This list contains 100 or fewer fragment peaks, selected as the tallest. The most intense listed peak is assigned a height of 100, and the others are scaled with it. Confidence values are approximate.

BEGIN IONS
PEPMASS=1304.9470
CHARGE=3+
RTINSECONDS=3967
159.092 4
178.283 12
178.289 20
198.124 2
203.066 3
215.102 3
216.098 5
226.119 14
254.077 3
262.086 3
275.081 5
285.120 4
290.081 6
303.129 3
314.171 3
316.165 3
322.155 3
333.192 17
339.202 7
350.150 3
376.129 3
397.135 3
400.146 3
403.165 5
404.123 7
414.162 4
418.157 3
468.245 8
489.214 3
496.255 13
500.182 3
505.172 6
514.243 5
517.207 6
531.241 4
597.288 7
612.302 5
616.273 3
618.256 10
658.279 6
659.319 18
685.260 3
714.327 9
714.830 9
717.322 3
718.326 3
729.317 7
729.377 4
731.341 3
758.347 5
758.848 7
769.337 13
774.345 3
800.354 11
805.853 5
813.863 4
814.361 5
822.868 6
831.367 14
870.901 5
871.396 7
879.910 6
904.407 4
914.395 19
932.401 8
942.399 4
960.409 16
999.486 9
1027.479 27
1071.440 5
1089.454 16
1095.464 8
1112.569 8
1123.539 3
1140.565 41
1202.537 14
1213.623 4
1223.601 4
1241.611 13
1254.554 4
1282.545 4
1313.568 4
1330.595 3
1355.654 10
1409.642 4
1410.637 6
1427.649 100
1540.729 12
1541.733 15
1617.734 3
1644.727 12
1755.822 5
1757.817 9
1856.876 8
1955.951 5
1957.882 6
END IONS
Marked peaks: 159.092 = imm(W); 198.124 = internal-PQ-CO; 203.066 = internal-DS; 215.102 = internal-VD; 216.098 = internal-TN; 226.119 = internal-PQ; 262.086 = internal-C(+57.02)E-CO; 275.081 = internal-NC(+57.02); 285.120 = internal-SSQ-H2O; 290.081 = internal-C(+57.02)E; 303.129 = internal-SSQ; 314.171 = internal-VVD; 316.165 = y2-NH3; 322.155 = internal-YW-CO; 333.192 = y2; 339.202 = internal-QLP; 350.150 = internal-YW; 376.129 = internal-TNC(+57.02); 403.165 = internal-C(+57.02)EI; 404.123 = internal-NC(+57.02)E; 418.157 = internal-DSSQ; 468.245 = internal-PQLE; 489.214 = internal-LTNC(+57.02); 496.255 = y3; 505.172 = internal-TNC(+57.02)E; 514.243 = b10 2+; 517.207 = internal-NC(+57.02)EI; 597.288 = internal-PQLEE; 612.302 = b12-H2O 2+; 658.279 = b6; 659.319 = y4; 714.327 = y11 2+; 714.830 = y11 2+ M+1; 729.317 = b7; 758.347 = b14 2+; 758.848 = b14 2+ M+1; 774.345 = y5; 800.354 = b8; 813.863 = b15-H2O 2+; 814.361 = b15-NH3 2+; 822.868 = b15 2+; 831.367 = y6; 870.901 = b16-NH3 2+; 871.396 = b16-NH3 2+ M+1; 914.395 = b9; 942.399 = y7-H2O; 960.409 = y7; 999.486 = a10; 1027.479 = b10; 1071.440 = y8-H2O; 1089.454 = y8; 1112.569 = a11; 1123.539 = b11-NH3; 1140.565 = b11; 1202.537 = y9; 1213.623 = a12; 1223.601 = b12-H2O; 1241.611 = b12; 1313.568 = y10-NH3; 1330.595 = y10; 1355.654 = b13; 1409.642 = y11-H2O; 1410.637 = y11-H2O M+1; 1427.649 = y11; 1540.729 = y12; 1541.733 = b28 2+; 1644.727 = b15; 1755.822 = y14; 1757.817 = b16; 1856.876 = b17; 1955.951 = b18; 1957.882 = y16
Ranking:
* GVDDRDAANLLTNC(+57.02)EIVVDSSQLPQLEEGDYYWK [0.99]
PTMs: carbamidomethylation on C14
Formula: C169H258N44O61S
Theoretical neutral mass: 3911.8160 Da
Precursor mass error: +0.8 ppm
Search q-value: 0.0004

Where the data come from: The specimen is from Escherichia coli. Protein digestion was performed with trypsin. Recorded on Orbitrap Fusion Lumos.